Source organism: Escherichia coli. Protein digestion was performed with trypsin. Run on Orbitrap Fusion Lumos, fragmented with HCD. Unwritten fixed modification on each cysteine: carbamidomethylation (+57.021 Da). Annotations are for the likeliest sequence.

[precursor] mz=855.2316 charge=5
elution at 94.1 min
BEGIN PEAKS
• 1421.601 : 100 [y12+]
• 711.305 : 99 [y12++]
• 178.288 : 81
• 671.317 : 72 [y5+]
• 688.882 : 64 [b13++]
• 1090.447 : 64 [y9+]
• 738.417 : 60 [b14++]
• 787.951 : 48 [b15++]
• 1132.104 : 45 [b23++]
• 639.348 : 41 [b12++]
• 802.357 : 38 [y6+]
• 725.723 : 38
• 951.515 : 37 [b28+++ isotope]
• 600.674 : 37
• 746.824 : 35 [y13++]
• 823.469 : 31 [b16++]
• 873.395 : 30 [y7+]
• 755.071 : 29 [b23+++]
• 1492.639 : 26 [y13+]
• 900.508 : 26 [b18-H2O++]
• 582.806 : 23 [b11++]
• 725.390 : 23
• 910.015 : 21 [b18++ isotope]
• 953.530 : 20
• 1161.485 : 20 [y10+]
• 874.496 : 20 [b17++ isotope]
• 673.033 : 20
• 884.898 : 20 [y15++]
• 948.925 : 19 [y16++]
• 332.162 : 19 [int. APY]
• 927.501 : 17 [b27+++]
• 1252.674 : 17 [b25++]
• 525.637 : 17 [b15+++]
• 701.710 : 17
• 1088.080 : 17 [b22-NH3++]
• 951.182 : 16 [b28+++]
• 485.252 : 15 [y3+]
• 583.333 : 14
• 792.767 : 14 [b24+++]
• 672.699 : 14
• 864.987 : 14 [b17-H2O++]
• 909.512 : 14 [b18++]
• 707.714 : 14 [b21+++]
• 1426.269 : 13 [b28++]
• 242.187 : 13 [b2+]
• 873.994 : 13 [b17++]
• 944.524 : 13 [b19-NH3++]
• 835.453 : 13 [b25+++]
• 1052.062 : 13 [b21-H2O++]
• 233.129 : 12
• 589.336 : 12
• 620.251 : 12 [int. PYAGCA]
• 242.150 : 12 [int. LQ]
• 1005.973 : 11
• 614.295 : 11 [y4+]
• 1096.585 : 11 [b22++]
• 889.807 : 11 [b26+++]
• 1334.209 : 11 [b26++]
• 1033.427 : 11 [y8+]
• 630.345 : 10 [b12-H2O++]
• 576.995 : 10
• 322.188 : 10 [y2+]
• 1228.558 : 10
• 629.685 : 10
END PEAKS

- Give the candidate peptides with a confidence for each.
  KLEEHGALANTIVVVATASESAALQYLAPYAGCAMGEYFR (0.99)

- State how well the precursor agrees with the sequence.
  Since the calculated m/z is 855.2279, the error works out to +4.3 ppm.

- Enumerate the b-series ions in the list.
  b2, b11, b12, b13, b14, b15, b16, b17, b18, b21, b22, b23, b24, b25, b26, b27 and b28.

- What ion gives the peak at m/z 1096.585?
  The signal at m/z 1096.585 is annotated b22++: the first 22 residues (KLEEHGALANTIVVVATASESA), charge 2+.

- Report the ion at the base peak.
  The peak at m/z 1421.601 is the ion y12+, which here means the last 12 residues (PYAGCAMGEYFR), charge 1+.